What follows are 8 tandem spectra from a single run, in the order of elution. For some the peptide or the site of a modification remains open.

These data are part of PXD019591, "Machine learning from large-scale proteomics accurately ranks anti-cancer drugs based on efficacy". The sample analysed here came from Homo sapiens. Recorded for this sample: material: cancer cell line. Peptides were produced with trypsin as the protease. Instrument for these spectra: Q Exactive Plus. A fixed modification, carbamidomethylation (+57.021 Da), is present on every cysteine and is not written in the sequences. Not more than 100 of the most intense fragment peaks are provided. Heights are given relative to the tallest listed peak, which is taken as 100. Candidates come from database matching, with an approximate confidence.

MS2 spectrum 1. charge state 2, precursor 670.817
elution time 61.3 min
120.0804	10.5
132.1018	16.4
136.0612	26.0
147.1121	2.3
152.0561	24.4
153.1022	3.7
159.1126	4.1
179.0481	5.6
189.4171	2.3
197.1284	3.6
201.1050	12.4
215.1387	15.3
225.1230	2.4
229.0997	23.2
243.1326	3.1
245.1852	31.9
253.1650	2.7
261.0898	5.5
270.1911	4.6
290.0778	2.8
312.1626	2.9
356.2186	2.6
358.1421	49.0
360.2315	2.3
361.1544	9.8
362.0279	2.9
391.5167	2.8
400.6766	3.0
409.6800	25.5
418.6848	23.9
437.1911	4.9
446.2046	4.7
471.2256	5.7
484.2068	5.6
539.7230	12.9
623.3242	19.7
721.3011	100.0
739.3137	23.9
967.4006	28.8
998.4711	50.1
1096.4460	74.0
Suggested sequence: LRS[+79.9663]GSASPMELL
ID confidence: 0.55
Alternative assignments: LRSGS[+79.9663]ASPMELL (prob. 0.25); LRSGSAS[+79.9663]PMELL (prob. 0.15)
These differ only in where the modification sits.
Peaks accounted for (top candidate): 132.1018 [y1] | 201.1050 [int(PM-CO)] | 215.1387 [int(EL-CO)] | 225.1230 [int(EL-H2O)] | 229.0997 [int(PM)] | 243.1326 [int(EL)] | 245.1852 [y2] | 253.1650 [b2-NH3] | 261.0898 [int(ME)] | 270.1911 [b2] | 356.2186 [y3-H2O] | 358.1421 [int(PME)] | 361.1544 [b7-H2O^2] | 409.6800 [b8-H2O^2] | 418.6848 [b8^2] | 437.1911 [b3] | 471.2256 [int(PMEL)] | 484.2068 [b9^2] | 539.7230 [b10-H2O^2] | 721.3011 [b7-H2O] | 739.3137 [b7] | 967.4006 [b9] | 998.4711 [b10-H3PO4] | 1096.4460 [b10]

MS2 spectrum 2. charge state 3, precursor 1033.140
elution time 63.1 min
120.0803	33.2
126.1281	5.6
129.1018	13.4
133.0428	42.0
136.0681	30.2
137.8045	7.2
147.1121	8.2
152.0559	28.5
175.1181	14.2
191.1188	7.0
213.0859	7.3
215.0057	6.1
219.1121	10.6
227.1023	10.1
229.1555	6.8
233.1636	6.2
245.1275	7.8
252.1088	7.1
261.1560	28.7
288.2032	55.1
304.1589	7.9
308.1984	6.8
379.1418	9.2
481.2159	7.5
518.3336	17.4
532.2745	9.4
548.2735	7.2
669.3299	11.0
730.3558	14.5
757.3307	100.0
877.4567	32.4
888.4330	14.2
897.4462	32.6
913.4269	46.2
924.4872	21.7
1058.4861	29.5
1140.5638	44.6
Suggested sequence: AFCPFAS[+79.9663]SQVALENANAVSEGVVHEDLR
ID confidence: 0.45
Alternative assignments: AFCPFASS[+79.9663]QVALENANAVSEGVVHEDLR (prob. 0.40)
These differ only in where the modification sits.
Peaks accounted for (top candidate): 120.0803 [immonium F] | 133.0428 [immonium C(cam)] | 175.1181 [y1] | 191.1188 [a2] | 219.1121 [b2] | 288.2032 [y2] | 379.1418 [b3] | 532.2745 [y4] | 669.3299 [y5] | 924.4872 [y8] | 1140.5638 [y10]

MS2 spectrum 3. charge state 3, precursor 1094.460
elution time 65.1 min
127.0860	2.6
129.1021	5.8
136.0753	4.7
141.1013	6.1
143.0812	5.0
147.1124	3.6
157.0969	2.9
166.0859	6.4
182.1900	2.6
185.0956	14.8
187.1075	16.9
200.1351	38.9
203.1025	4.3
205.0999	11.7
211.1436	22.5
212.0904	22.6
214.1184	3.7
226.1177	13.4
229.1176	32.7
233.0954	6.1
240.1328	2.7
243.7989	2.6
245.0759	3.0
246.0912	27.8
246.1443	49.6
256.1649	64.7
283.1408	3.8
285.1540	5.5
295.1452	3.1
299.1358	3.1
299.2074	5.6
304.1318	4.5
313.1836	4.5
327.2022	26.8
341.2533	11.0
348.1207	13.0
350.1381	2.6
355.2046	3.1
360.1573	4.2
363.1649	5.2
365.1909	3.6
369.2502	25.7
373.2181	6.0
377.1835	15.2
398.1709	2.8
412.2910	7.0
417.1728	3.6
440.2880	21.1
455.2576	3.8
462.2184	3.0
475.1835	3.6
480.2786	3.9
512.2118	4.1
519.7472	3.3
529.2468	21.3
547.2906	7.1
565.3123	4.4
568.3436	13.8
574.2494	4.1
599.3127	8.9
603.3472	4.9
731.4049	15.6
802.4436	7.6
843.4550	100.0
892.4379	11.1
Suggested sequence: AALLAQYADVTDEEDEADEKDDS[+79.9663]GATTMNI
ID confidence: 0.60
Alternative assignments: AALLAQYADVTDEEDEADEKDDSGAT[+79.9663]TMNI (prob. 0.15); AALLAQYADVT[+79.9663]DEEDEADEKDDSGATTMNI (prob. 0.10)
These differ only in where the modification sits.
Peaks accounted for (top candidate): 136.0753 [immonium Y] | 143.0812 [b2] | 229.1176 [y2-NH3] | 246.1443 [y2] | 256.1649 [b3] | 313.1836 [int(LAQ)] | 341.2533 [a4] | 360.1573 [y3-NH3] | 363.1649 [int(AQY)] | 369.2502 [b4] | 377.1835 [y3] | 412.2910 [a5] | 440.2880 [b5] | 568.3436 [b6] | 731.4049 [b7] | 802.4436 [b8]

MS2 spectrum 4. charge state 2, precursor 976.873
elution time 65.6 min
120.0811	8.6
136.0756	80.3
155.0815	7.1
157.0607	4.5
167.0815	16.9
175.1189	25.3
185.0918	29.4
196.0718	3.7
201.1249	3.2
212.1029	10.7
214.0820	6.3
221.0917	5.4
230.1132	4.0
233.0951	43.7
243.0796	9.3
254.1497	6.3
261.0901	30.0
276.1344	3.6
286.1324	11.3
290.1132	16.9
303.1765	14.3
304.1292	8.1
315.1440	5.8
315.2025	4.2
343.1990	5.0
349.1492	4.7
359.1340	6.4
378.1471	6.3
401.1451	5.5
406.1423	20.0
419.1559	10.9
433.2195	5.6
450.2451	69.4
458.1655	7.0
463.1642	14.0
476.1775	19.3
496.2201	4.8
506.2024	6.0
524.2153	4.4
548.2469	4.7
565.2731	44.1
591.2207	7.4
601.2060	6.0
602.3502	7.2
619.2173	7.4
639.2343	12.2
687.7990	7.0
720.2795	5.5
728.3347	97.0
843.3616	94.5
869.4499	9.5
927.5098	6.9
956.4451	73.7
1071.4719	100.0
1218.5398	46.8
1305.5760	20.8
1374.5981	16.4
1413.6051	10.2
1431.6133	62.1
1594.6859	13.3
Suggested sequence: EMYGS[+79.9663]SFDLDYDFQR
ID confidence: 0.95
Alternative assignments: none found
Elemental formula: C83H114N19O32PS
Peaks accounted for: 120.0811 [immonium F] | 136.0756 [immonium Y] | 175.1189 [y1] | 221.0917 [int(YG)] | 233.0951 [a2] | 243.0796 [b2-H2O] | 261.0901 [b2] | 276.1344 [int(FQ)] | 303.1765 [y2] | 406.1423 [b3-H2O] | 433.2195 [y3-NH3] | 450.2451 [y3] | 463.1642 [b4-H2O] | 548.2469 [y4-NH3] | 565.2731 [y4] | 687.7990 [y11-H3PO4^2] | 728.3347 [y5] | 843.3616 [y6] | 956.4451 [y7] | 1071.4719 [y8] | 1218.5398 [y9] | 1305.5760 [y10] | 1374.5981 [y11-H3PO4] | 1431.6133 [y12-H3PO4] | 1594.6859 [y13-H3PO4]

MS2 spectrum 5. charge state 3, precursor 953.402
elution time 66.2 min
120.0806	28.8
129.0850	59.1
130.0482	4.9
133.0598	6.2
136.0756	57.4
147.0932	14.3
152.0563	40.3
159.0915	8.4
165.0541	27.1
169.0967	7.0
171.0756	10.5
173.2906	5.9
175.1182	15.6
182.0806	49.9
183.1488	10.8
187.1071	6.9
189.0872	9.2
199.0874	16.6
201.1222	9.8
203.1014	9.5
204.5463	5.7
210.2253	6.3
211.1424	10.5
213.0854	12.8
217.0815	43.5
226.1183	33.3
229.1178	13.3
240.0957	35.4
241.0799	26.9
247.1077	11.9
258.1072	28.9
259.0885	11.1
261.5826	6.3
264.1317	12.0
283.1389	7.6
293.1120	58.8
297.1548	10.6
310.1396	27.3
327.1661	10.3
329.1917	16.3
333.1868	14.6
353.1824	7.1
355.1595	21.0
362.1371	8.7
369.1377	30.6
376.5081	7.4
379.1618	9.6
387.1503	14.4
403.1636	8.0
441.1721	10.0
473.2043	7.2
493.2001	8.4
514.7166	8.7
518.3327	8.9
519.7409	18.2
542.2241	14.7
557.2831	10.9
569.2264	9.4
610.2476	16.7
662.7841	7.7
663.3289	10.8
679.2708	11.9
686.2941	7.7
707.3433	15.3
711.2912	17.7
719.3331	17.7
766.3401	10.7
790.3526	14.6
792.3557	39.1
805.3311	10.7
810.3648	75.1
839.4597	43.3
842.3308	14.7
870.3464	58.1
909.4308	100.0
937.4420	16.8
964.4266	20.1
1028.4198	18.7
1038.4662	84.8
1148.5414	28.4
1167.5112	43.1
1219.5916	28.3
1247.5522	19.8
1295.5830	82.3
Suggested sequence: DIDHETVVEEQIIGENS[+79.9663]PPDYSEY
ID confidence: 0.90
Alternative assignments: none found
Elemental formula: C120H177N28O51P
Peaks accounted for: 136.0756 [immonium Y] | 182.0806 [y1] | 201.1222 [a2] | 229.1178 [b2] | 293.1120 [y2-H2O] | 310.1396 [int(PPD)] | 369.1377 [int(EEQ-H2O)] | 387.1503 [int(EEQ)] | 473.2043 [int(PPDY)] | 519.7409 [b9^2] | 610.2476 [b5] | 711.2912 [b6] | 792.3557 [b7-H2O] | 810.3648 [b7] | 870.3464 [y7] | 909.4308 [b8] | 1038.4662 [b9] | 1167.5112 [b10] | 1295.5830 [b11]

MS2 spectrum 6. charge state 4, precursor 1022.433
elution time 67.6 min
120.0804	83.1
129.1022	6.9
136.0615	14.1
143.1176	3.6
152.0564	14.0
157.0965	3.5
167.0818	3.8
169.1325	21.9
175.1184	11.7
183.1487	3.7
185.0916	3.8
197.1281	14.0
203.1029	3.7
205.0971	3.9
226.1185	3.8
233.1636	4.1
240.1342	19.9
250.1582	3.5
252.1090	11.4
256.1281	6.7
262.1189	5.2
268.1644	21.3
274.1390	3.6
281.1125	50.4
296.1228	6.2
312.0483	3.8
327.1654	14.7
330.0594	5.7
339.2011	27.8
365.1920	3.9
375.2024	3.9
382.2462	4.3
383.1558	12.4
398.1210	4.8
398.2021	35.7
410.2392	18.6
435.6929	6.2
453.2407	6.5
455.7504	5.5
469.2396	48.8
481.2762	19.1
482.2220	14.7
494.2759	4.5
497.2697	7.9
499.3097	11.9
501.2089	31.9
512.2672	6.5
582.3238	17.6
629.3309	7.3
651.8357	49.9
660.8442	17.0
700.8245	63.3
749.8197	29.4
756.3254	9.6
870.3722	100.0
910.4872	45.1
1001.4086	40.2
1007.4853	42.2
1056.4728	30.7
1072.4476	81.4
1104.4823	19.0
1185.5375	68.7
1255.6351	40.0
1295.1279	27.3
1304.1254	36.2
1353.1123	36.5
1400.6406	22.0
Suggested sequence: HNLFEDNMALPS[+79.9663]ESVS[+79.9663]SLTDLKPPTGS[+79.9663]NQAS[+79.9663]PARR
ID confidence: 0.10
Alternative assignments: HNLFEDNMALPS[+79.9663]ES[+79.9663]VSSLTDLKPPTGS[+79.9663]NQAS[+79.9663]PARR (prob. 0.05); HNLFEDNMALPS[+79.9663]ESVSS[+79.9663]LTDLKPPTGS[+79.9663]NQAS[+79.9663]PARR (prob. 0.05); HNLFEDNMALPSES[+79.9663]VSS[+79.9663]LTDLKPPTGS[+79.9663]NQAS[+79.9663]PARR (prob. 0.05)
These differ only in where the modification sits.
Peaks accounted for (top candidate): 120.0804 [immonium F] | 175.1184 [y1] | 250.1582 [y4^2] | 252.1090 [b2] | 256.1281 [int(PTG)] | 365.1920 [b3] | 375.2024 [int(NLF)] | 435.6929 [b7^2] | 499.3097 [y4] | 501.2089 [b8^2] | 512.2672 [b4] | 700.8245 [y13-H3PO4^2] | 749.8197 [y13^2] | 756.3254 [b6] | 870.3722 [b7] | 1001.4086 [b8] | 1072.4476 [b9] | 1185.5375 [b10] | 1400.6406 [y13-H3PO4]

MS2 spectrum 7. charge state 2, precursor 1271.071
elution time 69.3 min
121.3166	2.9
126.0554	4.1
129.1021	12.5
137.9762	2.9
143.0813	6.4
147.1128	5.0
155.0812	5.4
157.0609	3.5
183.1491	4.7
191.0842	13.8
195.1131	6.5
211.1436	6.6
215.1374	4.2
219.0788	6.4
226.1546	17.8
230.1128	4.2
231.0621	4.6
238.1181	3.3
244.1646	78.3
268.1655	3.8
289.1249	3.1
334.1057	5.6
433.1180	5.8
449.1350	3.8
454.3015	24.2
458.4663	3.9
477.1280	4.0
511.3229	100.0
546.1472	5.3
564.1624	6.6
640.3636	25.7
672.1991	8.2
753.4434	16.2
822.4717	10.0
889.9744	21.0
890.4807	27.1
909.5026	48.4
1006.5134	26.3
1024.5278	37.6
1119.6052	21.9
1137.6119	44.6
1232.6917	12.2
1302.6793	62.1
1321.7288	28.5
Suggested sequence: SMDDDSGLTEAALLDSS[+79.9663]LEGPLPK
ID confidence: 0.90
Alternative assignments: SMDDDSGLTEAALLDS[+79.9663]SLEGPLPK (prob. 0.10)
These differ only in where the modification sits.
Elemental formula: C103H170N25O45PS
Peaks accounted for (top candidate): 129.1021 [y1-H2O] | 143.0813 [int(AA)] | 147.1128 [y1] | 155.0812 [int(GP)] | 183.1491 [int(PL-CO)] | 191.0842 [a2] | 211.1436 [int(PL)] | 215.1374 [int(LT)] | 219.0788 [b2] | 226.1546 [y2-H2O] | 231.0621 [int(DD)] | 244.1646 [y2] | 268.1655 [int(GPL)] | 334.1057 [b3] | 433.1180 [int(DDDS)] | 449.1350 [b4] | 454.3015 [y4] | 477.1280 [int(MDDD)] | 511.3229 [y5] | 546.1472 [b5-H2O] | 564.1624 [b5] | 640.3636 [y6] | 753.4434 [y7] | 822.4717 [y8-H3PO4] | 909.5026 [y9-H3PO4] | 1024.5278 [y10-H3PO4] | 1137.6119 [y11-H3PO4] | 1321.7288 [y13-H3PO4]

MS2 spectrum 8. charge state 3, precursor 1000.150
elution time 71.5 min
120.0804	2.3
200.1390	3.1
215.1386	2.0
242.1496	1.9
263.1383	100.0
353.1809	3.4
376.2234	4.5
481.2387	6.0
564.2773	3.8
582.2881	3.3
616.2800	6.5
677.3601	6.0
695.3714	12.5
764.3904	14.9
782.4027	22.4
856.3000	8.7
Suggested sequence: VYHLSYLHN[+0.9840]CET[+79.9663]RRGQILLWSGSK
ID confidence: 0.40
Alternative assignments: VYHLSYLHNCET[+79.9663]RRGQ[+0.9840]ILLWSGSK (prob. 0.10)
Peaks accounted for (top candidate): 242.1496 [int(QI)] | 263.1383 [b2] | 564.2773 [y5] | 677.3601 [y6] | 782.4027 [y13-H2O^2]